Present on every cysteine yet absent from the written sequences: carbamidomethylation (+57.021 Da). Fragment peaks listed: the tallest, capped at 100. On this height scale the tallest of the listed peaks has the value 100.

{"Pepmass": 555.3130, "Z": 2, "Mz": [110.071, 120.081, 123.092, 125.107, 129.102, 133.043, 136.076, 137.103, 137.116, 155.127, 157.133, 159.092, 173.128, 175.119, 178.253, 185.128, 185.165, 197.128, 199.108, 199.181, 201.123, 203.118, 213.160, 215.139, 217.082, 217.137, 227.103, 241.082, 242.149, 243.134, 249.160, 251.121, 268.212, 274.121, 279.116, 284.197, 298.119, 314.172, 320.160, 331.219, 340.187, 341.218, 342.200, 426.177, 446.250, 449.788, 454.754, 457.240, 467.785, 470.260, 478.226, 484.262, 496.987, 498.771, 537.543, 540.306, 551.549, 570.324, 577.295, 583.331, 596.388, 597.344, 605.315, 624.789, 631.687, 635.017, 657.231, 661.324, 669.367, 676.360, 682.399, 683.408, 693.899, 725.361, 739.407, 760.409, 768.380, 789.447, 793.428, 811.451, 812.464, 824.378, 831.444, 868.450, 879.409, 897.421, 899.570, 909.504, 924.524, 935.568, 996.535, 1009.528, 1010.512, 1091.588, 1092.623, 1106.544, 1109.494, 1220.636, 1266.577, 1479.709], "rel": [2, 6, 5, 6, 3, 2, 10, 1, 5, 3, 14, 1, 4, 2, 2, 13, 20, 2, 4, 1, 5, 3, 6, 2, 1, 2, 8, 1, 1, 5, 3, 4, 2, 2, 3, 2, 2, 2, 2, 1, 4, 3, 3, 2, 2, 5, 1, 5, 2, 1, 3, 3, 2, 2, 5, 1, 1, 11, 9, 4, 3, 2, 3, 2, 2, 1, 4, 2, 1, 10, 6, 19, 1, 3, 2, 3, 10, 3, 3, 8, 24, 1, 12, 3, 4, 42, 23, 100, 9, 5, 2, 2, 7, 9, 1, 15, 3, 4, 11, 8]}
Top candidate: LSPELLNTGR(+10.01), probability 0.99
Chemical formula: C41[13C]6H82N10[15N]4O16
Error: -0.1 ppm
Cleavages seen: 7 of 9
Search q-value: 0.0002
Taxon: Homo sapiens
Measured neutral mass: 1108.611 Da
Residues whose order the peaks leave open: P3-E4, N7-T8
Annotation: a2 173.13, y1 185.13, b2 201.12, y2 242.15, int(PEL) 340.19, int(LLN) 341.22, y8-H2O²⁺ 446.25, y4 457.24, int(ELLN) 470.26, y9²⁺ 498.77, b5 540.31, y5 570.32, y6 683.41, y8 909.50, y9 996.54

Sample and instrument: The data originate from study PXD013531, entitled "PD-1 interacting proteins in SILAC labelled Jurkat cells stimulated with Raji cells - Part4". This sample is of Homo sapiens origin. Conditions of this sample: strain: Jurkat T cells with heavy-labelled Raji B cells; material: PD-1-OST affinity-purified complexes from cell lysate; extract: Strep-Tactin affinity purification. For digestion, trypsin was used. The data come from Orbitrap Fusion Lumos. These are deconvoluted peaks, so an ion of higher charge, the precursor included, can appear at its 1+ m/z.